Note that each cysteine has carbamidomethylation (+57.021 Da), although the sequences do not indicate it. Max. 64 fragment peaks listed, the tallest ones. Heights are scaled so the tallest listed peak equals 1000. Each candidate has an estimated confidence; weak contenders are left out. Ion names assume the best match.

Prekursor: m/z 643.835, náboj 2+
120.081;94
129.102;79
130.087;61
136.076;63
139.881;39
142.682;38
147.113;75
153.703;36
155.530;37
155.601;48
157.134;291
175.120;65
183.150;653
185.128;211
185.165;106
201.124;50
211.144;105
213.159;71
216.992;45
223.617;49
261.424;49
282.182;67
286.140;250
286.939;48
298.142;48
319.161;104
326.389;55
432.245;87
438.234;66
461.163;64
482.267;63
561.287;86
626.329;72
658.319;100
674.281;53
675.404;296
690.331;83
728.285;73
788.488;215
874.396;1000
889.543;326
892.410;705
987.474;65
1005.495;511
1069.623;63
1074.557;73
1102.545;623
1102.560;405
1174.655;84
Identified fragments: 147.11 = y1 +K, 319.16 = y3 +GD, 432.25 = y4 +L, 561.29 = y5 +E, 690.33 = y6 +E, 892.41 = y7 +W[Oxidation], 1005.50 = y8 +I, 1102.55 = y9 +P, 185.13 = b2 +LA, 282.18 = b3 +P, 129.10 = y1-H2O, 130.09 = y1-NH3, 874.40 = y7-H2O, 987.47 = y8-H2O, 157.13 = a2, 183.15 = internal-PI-CO, 211.14 = internal-PI, 286.14 = internal-LGD
Assignment: LAPIW[Oxidation]EELGDK (very likely, 90%)
Modified residues: oxidation on W5
Monoisotopic mass: 1285.6554 Da
Matched intensity: 64%
Bonds covered: 8 of 10
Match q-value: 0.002
Protein: Protein disulfide-isomerase (LOC113501793, A0A7E5WEJ6)
Protein positions: 400-410
Protein's organism: Trichoplusia ni
Stretches of unproven order: L1-A2, G9-D10

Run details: Species listed for the study: Spodoptera frugiperda and Trichoplusia ni. Conditions of this sample: strain: High Five; material: cells; extract: tryptic peptides, high pH reversed-phase prefractionated; method: MaxQuant Andromeda peak list, HCD FTMS. The peptides result from digestion with trypsin. Where isotope peaks gave a fragment's charge, it was converted to its singly charged m/z.